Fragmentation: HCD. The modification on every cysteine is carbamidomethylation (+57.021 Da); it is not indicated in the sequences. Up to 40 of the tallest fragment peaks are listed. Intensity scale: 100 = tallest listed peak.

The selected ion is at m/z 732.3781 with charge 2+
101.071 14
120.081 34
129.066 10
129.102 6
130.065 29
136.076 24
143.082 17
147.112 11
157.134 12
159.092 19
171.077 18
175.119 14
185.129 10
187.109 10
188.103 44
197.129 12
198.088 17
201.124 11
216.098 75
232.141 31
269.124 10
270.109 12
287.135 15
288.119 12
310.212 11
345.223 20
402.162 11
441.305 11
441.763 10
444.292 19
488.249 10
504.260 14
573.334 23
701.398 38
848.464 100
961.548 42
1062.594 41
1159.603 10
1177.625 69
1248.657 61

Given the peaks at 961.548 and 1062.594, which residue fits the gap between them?
Subtraction gives 101.046, which matches the residue mass of threonine (T) (101.048).

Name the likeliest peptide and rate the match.
NTADTLFQEVLGR
Posterior probability: 0.99

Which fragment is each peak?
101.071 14 imm Q
120.081 34 imm F
129.066 10 unknown
129.102 6 unknown
130.065 29 unknown
136.076 24 unknown
143.082 17 unknown
147.112 11 unknown
157.134 12 unknown
159.092 19 unknown
171.077 18 unknown
175.119 14 y1
185.129 10 unknown
187.109 10 unknown
188.103 44 a2
197.129 12 unknown
198.088 17 b2-18
201.124 11 unknown
216.098 75 b2
232.141 31 y2
269.124 10 b3-18
270.109 12 b3-17
287.135 15 b3
288.119 12 TAD internal
310.212 11 unknown
345.223 20 y3
402.162 11 b4
441.305 11 unknown
441.763 10 unknown
444.292 19 y4
488.249 10 unknown
504.260 14 unknown
573.334 23 y5
701.398 38 y6
848.464 100 y7
961.548 42 y8
1062.594 41 y9
1159.603 10 y10-18
1177.625 69 y10
1248.657 61 y11

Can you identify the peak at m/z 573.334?
The ion y5 accounts for m/z 573.334: the last 5 residues (EVLGR), charge 1+.

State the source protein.
Exocyst complex component 2 (EXOC2, Q96KP1), residues 251 to 263.

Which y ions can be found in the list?
y1, y2, y3, y4, y5, y6, y7, y8, y9, y10 and y11.